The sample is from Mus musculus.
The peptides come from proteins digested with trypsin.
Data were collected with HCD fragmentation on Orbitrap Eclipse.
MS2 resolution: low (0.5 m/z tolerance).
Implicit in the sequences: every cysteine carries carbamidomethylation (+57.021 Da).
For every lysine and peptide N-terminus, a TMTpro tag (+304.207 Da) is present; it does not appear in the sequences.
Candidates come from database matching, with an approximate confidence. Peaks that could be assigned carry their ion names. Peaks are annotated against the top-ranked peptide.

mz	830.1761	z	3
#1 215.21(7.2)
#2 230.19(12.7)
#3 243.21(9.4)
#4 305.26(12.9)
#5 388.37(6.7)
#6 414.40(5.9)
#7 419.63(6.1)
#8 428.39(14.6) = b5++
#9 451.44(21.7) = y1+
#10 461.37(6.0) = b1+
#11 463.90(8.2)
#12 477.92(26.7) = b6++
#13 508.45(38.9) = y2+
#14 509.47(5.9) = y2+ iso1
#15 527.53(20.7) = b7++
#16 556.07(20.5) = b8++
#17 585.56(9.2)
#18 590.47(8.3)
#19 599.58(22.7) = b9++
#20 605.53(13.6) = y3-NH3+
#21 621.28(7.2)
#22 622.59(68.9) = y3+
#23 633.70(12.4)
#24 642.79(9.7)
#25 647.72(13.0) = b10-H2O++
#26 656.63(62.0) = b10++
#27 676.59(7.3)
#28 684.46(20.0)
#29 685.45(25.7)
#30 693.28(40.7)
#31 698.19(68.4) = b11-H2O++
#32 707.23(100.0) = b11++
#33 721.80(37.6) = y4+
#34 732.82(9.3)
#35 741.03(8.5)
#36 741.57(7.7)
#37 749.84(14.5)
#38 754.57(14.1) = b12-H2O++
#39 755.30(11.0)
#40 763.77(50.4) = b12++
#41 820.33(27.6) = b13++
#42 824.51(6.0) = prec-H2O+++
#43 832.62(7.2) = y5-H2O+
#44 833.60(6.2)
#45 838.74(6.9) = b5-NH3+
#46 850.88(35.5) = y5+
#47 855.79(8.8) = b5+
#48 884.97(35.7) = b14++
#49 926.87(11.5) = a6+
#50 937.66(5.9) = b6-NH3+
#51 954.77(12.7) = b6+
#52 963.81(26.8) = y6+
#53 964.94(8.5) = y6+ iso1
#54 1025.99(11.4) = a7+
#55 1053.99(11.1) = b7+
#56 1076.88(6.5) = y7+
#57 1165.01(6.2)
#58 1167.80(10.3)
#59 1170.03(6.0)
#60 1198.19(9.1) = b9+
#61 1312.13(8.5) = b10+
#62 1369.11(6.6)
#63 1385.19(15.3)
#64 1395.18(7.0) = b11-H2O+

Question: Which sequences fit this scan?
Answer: RLPLAVVGSNTIIEVNGK
Confidence: almost certain
Alternative assignments: none found

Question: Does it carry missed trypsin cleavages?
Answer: Cleavage did not occur after R1; the total is 1.

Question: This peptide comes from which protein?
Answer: Septin-7 (Septin7, O55131), residues 242 to 259.

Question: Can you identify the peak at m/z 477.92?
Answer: You are looking at b6++ at m/z 477.92, which corresponds to the first 6 residues (RLPLAV), charge 2+.

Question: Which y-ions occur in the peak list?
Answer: y1, y2, y3, y4, y5, y6 and y7.